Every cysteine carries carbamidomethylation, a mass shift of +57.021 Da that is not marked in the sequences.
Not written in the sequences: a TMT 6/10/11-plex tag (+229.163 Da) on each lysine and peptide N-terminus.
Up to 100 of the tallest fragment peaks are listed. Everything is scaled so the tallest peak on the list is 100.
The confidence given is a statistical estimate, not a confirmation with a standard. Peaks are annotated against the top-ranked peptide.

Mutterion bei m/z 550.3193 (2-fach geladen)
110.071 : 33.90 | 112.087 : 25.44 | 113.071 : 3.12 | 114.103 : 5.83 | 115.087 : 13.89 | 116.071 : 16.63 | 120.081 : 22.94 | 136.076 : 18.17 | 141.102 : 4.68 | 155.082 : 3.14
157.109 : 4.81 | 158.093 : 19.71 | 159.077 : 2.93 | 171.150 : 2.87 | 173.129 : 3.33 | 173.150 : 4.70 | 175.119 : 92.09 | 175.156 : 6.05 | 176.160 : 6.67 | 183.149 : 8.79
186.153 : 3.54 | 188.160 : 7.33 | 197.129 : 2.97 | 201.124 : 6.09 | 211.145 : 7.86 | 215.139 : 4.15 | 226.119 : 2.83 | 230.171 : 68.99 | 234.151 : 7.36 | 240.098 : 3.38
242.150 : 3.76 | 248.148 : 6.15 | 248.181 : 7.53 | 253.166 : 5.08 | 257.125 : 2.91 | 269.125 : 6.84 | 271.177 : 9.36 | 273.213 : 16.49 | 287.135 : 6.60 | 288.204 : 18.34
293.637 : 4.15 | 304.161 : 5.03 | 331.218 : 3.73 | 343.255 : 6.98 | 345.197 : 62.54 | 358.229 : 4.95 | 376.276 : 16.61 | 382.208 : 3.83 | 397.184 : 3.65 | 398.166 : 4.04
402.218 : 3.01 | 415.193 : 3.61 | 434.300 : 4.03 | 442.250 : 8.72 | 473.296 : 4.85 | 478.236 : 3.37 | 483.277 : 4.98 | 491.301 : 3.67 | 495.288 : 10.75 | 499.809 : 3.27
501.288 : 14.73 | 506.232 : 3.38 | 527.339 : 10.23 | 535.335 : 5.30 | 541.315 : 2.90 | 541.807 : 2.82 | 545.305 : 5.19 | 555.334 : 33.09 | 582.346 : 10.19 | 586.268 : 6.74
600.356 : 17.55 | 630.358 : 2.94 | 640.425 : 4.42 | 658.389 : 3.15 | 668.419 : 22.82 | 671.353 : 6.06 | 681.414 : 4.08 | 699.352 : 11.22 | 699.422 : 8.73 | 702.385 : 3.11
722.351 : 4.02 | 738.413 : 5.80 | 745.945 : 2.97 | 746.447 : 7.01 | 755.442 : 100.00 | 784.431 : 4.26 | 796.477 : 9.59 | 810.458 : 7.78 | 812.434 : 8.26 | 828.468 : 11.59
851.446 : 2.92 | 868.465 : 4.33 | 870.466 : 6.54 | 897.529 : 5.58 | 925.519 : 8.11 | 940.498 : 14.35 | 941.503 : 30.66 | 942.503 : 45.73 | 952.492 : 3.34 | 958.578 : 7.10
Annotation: 175.119 = y1+ +R | 304.161 = y2+ +E | 545.305 = y4+ +LQ | 658.389 = y5+ +L | 755.442 = y6+ +P | 345.197 = b1+ +D | 442.250 = b2+ +P | 555.334 = b3+ +L | 668.419 = b4+ +L | 796.477 = b5+ +Q | 925.519 = b6+ +E | 157.109 = y1-H2O+ | 158.093 = y1-NH3+ | 287.135 = y2-NH3+ | 415.193 = y3-NH3+ | 738.413 = y6-NH3+ | 527.339 = a3+ | 640.425 = a4+ | 897.529 = a6+ | 541.315 = precursor-H2O++ | 541.807 = precursor-NH3++ | 112.087 = Imm-R-NH3 | 230.171 = whole tag
Peptide call: DPLLQER
Posterior probability: 99%
Next best: none
Theoretical neutral mass: 1098.6236 Da
Precursor mass error: +0.4 ppm
Matched intensity: 45%
Cleavages seen: 6 of 6
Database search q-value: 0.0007
From protein: Uncharacterized protein (Synpcc7942_1889, Q31M00)
Location: 72-78
Species: Synechococcus elongatus

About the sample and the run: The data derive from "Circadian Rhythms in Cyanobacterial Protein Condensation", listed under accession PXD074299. The specimen is from Synechococcus elongatus PCC 7942 = FACHB-805. Conditions of this sample: strain: PCC 7942; time: dawn; extract: soluble supernatant fraction. The proteins underwent trypsin digestion. Recorded with HCD fragmentation (instrument: Orbitrap Fusion Lumos).